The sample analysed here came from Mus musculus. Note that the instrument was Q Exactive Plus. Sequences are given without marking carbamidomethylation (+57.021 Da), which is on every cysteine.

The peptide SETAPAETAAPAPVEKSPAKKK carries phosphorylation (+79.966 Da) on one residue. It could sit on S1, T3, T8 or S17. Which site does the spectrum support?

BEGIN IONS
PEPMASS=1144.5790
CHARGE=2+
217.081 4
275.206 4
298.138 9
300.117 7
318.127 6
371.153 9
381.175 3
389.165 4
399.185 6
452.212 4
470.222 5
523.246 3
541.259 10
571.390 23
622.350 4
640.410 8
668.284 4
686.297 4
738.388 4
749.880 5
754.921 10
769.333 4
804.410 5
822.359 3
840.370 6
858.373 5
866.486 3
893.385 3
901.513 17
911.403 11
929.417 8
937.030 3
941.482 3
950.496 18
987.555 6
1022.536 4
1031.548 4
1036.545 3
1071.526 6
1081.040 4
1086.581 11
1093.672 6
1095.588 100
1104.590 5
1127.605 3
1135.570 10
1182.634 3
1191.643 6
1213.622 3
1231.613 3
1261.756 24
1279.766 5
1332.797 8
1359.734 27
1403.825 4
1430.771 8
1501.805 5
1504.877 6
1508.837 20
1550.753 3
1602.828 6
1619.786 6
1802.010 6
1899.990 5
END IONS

The fragment evidence, b10 at 929.417, y12 at 1359.734 and y13 at 1430.771, agrees with S17 but not with T8. On the basis of b10 at 929.417, y18²⁺ at 950.496 and y12 at 1359.734, the site that fits is S17, not T3. Supporting ion data: b10 at 929.417, y18²⁺ at 950.496 and y12 at 1359.734. Fit: S17, not S1. The site is S17: SETAPAETAAPAPVEKS[+79.9663]PAKKK.

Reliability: 0.99
Fragment assignments: 1095.588 (prec-H3PO4²⁺), 1359.734 (y12), 1261.756 (y12-H3PO4), 571.390 (y5), 950.496 (y18²⁺), 901.513 (y18-H3PO4²⁺), 911.403 (b10-H2O), 1135.570 (prec-H2O²⁺), 541.259 (internal-PAETAA), 371.153 (b4-H2O), 298.138 (internal-PAE), 1332.797 (y13-H3PO4), 929.417 (b10), 1430.771 (y13), 640.410 (y6-H3PO4), 300.117 (b3-H2O), 1191.643 (y10), 840.370 (b9-H2O), 1619.786 (b17-H3PO4), 1802.010 (y18-H3PO4), 318.127 (b3), 987.555 (y20-H3PO4²⁺), 1093.672 (y10-H3PO4), 399.185 (internal-ETAP), 1504.877 (y15-H3PO4), 1071.526 (b21²⁺), 470.222 (internal-PAETA), 1899.990 (y18), 1501.805 (y14), 858.373 (b9), 275.206 (y2), 1403.825 (y14-H3PO4), 686.297 (b7), 217.081 (b2), 769.333 (b8-H2O), 668.284 (b7-H2O), 622.350 (internal-PAPVEK), 389.165 (b4), 1022.536 (b21-H3PO4²⁺), 738.388 (y6), 1036.545 (y20²⁺), 937.030 (y19-H3PO4²⁺), 941.482 (y18-H2O²⁺), 866.486 (y7), 1550.753 (b16)